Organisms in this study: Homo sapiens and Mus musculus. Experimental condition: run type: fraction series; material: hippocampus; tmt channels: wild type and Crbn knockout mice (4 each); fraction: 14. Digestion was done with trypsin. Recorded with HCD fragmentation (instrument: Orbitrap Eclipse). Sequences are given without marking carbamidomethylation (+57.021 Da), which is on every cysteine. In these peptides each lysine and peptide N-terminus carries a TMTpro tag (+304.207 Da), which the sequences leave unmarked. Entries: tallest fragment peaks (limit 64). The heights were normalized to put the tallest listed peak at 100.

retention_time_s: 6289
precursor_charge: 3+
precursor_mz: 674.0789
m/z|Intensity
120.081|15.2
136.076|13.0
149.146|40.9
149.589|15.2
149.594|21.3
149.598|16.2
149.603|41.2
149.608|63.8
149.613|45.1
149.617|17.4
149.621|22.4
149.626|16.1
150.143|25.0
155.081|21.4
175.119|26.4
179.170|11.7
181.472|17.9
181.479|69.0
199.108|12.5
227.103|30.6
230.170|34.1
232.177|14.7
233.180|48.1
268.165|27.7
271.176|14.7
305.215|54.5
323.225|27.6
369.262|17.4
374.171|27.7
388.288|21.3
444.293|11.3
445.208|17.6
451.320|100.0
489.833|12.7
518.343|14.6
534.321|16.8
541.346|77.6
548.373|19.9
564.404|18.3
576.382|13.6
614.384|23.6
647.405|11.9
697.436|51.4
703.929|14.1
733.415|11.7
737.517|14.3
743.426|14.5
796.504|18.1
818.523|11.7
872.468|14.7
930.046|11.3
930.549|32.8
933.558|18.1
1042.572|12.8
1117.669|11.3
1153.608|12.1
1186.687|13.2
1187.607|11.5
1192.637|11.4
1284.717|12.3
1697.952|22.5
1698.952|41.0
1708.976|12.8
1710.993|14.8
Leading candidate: KIQGIEEYK
Estimated confidence: confident
Mods: only the fixed ones | Theoretical neutral mass: 2019.2186 Da | Explained intensity: 20% | Bond coverage: 7 of 8 | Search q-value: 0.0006 | Source protein: Cytoplasmic dynein 1 light intermediate chain 1 (DYNC1LI1, Q9Y6G9) | Residues: 86-94
Peak labels: 451.320 [y1], 614.384 [y2], 743.426 [y3], 872.468 [y4], 1042.572 [y6], 737.517 [b1], 369.262 [b1²⁺], 489.833 [b3²⁺], 518.343 [b4²⁺], 703.929 [b7²⁺], 1153.608 [y7-NH3], 136.076 [immonium Y], 305.215 [tag ion]